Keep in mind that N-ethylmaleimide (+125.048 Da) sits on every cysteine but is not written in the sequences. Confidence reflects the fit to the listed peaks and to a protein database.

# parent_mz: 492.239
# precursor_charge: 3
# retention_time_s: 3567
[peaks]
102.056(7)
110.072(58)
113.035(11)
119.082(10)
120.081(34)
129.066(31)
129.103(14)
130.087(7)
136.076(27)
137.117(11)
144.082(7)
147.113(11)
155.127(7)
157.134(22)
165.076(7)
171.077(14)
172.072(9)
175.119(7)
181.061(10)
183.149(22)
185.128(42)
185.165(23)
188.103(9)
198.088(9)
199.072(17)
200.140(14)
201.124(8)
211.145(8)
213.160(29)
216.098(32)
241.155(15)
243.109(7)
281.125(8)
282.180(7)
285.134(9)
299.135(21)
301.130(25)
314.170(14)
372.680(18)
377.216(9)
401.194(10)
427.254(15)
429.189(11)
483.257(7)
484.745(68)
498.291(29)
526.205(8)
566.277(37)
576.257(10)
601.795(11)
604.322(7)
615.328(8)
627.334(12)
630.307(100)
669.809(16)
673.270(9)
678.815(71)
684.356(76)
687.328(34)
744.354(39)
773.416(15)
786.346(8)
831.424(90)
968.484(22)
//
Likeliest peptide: TNGAYHFGEALER(+10.01)
Posterior probability: 0.99
PTMs: a heavy SILAC label on R13; Chemical formula: C58[13C]6H93N15[15N]4O21; Calculated mass: 1473.6876 Da; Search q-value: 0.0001; Order taken from the database: none
Explained peaks:
ion	m/z
E immonium	102.056
H immonium	110.072
F immonium	120.081
int GA	129.066
Y immonium	136.076
int NG	172.072
y1	185.128
a2	188.103
b2-H2O	198.088
b2-NH3	199.072
b2	216.098
int NGA	243.109
int HF	285.134
int YH	301.130
y2	314.170
y3	427.254
int GAYH	429.189
y8^2+	484.745
y4	498.291
y9^2+	566.277
y10^2+	601.795
y5	627.334
y11^2+	630.307
y12-NH3^2+	678.815
y6	684.356
y12^2+	687.328
y7	831.424
y8	968.484

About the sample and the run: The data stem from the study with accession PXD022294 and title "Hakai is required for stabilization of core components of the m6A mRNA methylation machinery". Sample source (organism): Drosophila melanogaster. Experimental condition: strain: S2R+; material: cells; silac mix: Hakai knockdown (heavy) vs lacZ control knockdown (light), forward. Enzyme: trypsin. Spectra were recorded on Q Exactive Plus using HCD fragmentation.